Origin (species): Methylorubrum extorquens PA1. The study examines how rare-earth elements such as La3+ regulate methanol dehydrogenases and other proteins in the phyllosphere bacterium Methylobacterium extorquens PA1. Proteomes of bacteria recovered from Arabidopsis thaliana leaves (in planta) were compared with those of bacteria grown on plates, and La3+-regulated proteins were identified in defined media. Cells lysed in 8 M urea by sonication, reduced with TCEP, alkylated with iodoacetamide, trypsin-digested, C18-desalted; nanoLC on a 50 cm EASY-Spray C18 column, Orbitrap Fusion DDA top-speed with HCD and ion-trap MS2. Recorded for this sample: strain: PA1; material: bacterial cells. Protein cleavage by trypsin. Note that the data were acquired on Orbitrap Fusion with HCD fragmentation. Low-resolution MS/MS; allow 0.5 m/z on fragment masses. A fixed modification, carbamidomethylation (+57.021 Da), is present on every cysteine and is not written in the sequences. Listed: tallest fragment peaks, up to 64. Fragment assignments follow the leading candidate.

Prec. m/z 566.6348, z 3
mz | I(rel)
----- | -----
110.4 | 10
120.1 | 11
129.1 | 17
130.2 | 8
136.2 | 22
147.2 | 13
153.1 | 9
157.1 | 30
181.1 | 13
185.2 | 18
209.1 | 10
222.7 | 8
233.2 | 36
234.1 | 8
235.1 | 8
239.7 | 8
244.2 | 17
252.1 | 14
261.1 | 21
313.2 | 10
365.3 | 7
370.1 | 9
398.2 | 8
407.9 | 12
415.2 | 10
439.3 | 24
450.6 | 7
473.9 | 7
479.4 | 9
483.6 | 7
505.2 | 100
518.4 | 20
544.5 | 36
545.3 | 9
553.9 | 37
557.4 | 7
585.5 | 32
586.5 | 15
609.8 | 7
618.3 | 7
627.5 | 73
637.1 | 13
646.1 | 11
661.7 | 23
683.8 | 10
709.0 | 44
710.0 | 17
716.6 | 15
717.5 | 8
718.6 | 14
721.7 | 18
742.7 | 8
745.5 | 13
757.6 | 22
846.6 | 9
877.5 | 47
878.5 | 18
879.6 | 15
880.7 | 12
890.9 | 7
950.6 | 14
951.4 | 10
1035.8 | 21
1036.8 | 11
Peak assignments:
  147.2 y1
  365.3 y3
  877.5 y8
  439.3 y8^2+
  1035.8 y10
  518.4 y10^2+
  553.9 y11^2+
  627.5 y12^2+
  709.0 y13^2+
  757.6 y14^2+
  505.2 y14^3+
  185.2 b2
  129.1 y1-H2O
  618.3 y12-H2O^2+
  450.6 b9-H2O^2+
  157.1 a2
  120.1 immonium F
  136.2 immonium Y
  878.5 y8 iso1
  1036.8 y10 iso1
Likeliest peptide: LAPYFASAPSKAEAFK
ID confidence: near certain
Monoisotopic mass: 1696.8825 Da; Precursor mass error: +0.1 ppm; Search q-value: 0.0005; Order not shown by the fragments: L1-A2, S7-A8, P9-E13, A14-F15